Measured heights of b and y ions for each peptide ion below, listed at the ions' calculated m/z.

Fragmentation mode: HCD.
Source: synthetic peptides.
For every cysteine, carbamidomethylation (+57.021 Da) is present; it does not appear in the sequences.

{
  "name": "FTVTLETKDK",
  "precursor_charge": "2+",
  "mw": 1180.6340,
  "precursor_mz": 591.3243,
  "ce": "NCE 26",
  "data": [[834.457, 999, "y(7)"], [933.525, 899, "y(8)"], [249.123, 460, "b(2)"], [467.266, 460, "y(8)^2"], [733.409, 350, "y(6)"], [517.790, 310, "y(9)^2"], [620.325, 310, "y(5)"], [491.282, 160, "y(4)"], [1034.573, 150, "y(9)"], [147.113, 90, "y(1)"], [449.239, 90, "b(4)"], [262.140, 70, "y(2)"], [417.732, 60, "y(7)^2"], [390.235, 50, "y(3)"], [348.192, 30, "b(3)"], [691.366, 30, "b(6)"], [562.324, 20, "b(5)"], [367.208, 10, "y(6)^2"]]
}

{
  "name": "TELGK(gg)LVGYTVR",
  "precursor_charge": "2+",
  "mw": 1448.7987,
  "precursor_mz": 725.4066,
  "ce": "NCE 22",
  "data": [[595.320, 999, "y(5)"], [610.362, 959, "y(10)^2"], [807.472, 649, "y(7)"], [855.493, 569, "b(7)"], [694.388, 509, "y(6)"], [643.341, 390, "b(5)"], [1106.632, 390, "y(9)"], [231.098, 350, "b(2)"], [756.425, 270, "b(6)"], [1075.578, 250, "b(9)"], [553.819, 240, "y(9)^2"], [375.235, 230, "y(3)"], [175.119, 170, "y(1)"], [344.182, 150, "b(3)"], [538.298, 130, "y(4)"], [1219.716, 130, "y(10)"], [912.515, 120, "b(8)"], [1049.610, 110, "y(8)"], [1176.626, 90, "b(10)"], [525.309, 70, "y(8)^2"]]
}

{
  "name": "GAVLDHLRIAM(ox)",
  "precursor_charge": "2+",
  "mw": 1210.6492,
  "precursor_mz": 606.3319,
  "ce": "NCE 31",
  "data": [[228.134, 999, "b(3)"], [871.445, 733, "y(7)"], [492.768, 533, "y(8)^2"], [756.419, 533, "y(6)"], [619.360, 433, "y(5)"], [984.530, 433, "y(8)"], [523.809, 366, "b(10)^2"], [542.303, 366, "y(9)^2"], [378.713, 333, "y(6)^2"], [431.748, 333, "b(8)^2"], [436.226, 300, "y(7)^2"], [506.276, 300, "y(4)"], [166.053, 233, "y(1)"], [488.290, 200, "b(9)^2"], [593.304, 200, "b(6)"], [237.090, 166, "y(2)"], [577.821, 166, "y(10)^2"], [706.388, 133, "b(7)"], [341.218, 100, "b(4)"], [1046.611, 100, "b(10)"], [129.066, 67, "b(2)"], [862.489, 67, "b(8)"], [975.573, 67, "b(9)"], [456.245, 33, "b(5)"], [1083.598, 33, "y(9)"]]
}

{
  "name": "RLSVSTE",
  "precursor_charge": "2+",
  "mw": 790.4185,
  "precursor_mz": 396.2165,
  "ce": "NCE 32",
  "data": [[148.060, 999, "y(1)"], [357.224, 569, "b(3)"], [456.293, 569, "b(4)"], [543.325, 549, "b(5)"], [249.108, 320, "y(2)"], [644.373, 220, "b(6)"], [270.192, 120, "b(2)"]]
}

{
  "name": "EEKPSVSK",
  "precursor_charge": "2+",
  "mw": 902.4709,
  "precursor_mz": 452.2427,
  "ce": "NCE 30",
  "data": [[517.298, 999, "y(5)"], [234.145, 280, "y(2)"], [645.393, 230, "y(6)"], [147.113, 220, "y(1)"], [323.200, 180, "y(6)^2"], [420.245, 80, "y(4)"], [259.092, 70, "b(2)"], [757.373, 50, "b(7)"]]
}

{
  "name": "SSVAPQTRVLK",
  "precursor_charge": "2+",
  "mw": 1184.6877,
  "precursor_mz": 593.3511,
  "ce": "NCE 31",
  "data": [[841.525, 999, "y(7)"], [421.266, 410, "y(7)^2"], [274.140, 310, "b(3)"], [912.562, 310, "y(8)"], [456.785, 220, "y(8)^2"], [345.177, 100, "b(4)"], [1039.589, 80, "b(10)"], [147.113, 70, "y(1)"], [175.071, 70, "b(2)"], [506.319, 60, "y(9)^2"], [1011.631, 50, "y(9)"], [616.414, 40, "y(5)"], [744.473, 40, "y(6)"], [926.505, 40, "b(9)"], [260.197, 30, "y(2)"], [549.835, 30, "y(10)^2"], [414.222, 20, "b(8)^2"], [515.366, 20, "y(4)"], [463.756, 10, "b(9)^2"], [827.437, 10, "b(8)"]]
}